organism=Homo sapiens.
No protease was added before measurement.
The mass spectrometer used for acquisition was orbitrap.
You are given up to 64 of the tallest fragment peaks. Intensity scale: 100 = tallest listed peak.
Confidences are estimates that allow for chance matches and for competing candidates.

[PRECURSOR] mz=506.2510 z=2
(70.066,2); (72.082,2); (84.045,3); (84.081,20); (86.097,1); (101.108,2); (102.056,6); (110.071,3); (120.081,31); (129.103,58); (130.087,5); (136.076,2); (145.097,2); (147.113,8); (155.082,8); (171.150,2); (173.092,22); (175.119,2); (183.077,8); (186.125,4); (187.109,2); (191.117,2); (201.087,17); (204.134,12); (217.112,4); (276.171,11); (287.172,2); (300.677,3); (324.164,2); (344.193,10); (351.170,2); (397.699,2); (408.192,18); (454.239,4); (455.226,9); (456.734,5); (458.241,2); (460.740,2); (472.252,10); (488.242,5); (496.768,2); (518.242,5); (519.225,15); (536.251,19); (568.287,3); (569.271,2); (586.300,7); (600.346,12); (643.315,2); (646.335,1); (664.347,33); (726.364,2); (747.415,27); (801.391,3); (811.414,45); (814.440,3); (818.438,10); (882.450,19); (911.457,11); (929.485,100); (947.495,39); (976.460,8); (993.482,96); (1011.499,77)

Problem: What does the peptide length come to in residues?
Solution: The peptide is 9 residues long.

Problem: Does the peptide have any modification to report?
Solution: Yes. Reportable: oxidation on M7.

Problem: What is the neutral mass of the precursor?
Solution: 1010.487 Da; that is (m/z − 1.00728) times 2.

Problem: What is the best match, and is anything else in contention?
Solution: EAFKQGM[Oxidation]GK [0.99]

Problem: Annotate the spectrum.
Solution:
84.045: imm. E-H2O
84.081: imm. K-NH3
101.108: imm. K
102.056: a1
120.081: imm. F
129.103: y1-H2O
130.087: y1-NH3
147.113: y1
173.092: a2
183.077: b2-H2O
186.125: y2-H2O
187.109: y2-NH3
201.087: b2
204.134: y2
287.172: y3-CH4SO
324.164: y6-NH3++
344.193: y4-CH4SO
351.170: y3
397.699: y7-NH3++
408.192: y4
458.241: b4-H2O
472.252: y5-CH4SO
519.225: y5-NH3
536.251: y5
586.300: b5-H2O
600.346: y6-CH4SO
643.315: b6-H2O
664.347: y6
747.415: y7-CH4SO
801.391: b8-CH4SO
811.414: y7
882.450: y8
1011.499: p